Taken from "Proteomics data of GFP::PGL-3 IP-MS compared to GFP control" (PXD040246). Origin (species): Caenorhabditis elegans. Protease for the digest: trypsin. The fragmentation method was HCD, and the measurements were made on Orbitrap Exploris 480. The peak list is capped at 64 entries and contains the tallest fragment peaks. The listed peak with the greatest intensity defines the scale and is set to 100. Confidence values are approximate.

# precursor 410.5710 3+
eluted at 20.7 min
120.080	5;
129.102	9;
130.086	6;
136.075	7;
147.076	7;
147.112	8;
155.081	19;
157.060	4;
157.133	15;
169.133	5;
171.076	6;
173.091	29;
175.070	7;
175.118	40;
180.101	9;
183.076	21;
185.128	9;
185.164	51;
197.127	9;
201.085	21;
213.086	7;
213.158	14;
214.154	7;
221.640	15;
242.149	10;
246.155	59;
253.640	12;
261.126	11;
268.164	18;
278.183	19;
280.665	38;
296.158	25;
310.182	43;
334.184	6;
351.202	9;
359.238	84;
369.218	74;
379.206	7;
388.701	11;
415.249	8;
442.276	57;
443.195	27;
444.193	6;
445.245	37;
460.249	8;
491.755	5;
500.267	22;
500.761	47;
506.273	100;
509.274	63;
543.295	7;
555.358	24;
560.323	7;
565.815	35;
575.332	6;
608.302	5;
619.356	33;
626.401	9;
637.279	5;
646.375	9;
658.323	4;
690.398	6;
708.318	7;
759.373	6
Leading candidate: VLQLTDGATRR
Probability correct: 99%
PTMs: none; Molecular formula: C51H92N18O17; Monoisotopic mass: 1228.6888 Da; Intensity explained: 29%; Cleavages seen: 6 of 10; Neutral mass: 1228.691 Da
Interpreted peaks:
175.118,y(1)
185.164,a(2)
213.158,b(2)
280.665,y(5)++
388.701,y(7)++
445.245,y(8)++
500.267,y(9)-H2O++
500.761,y(9)-NH3++
509.274,y(9)++
543.295,y(5)-NH3
560.323,y(5)
565.815,y(10)++
658.323,y(6)-NH3
759.373,y(7)-NH3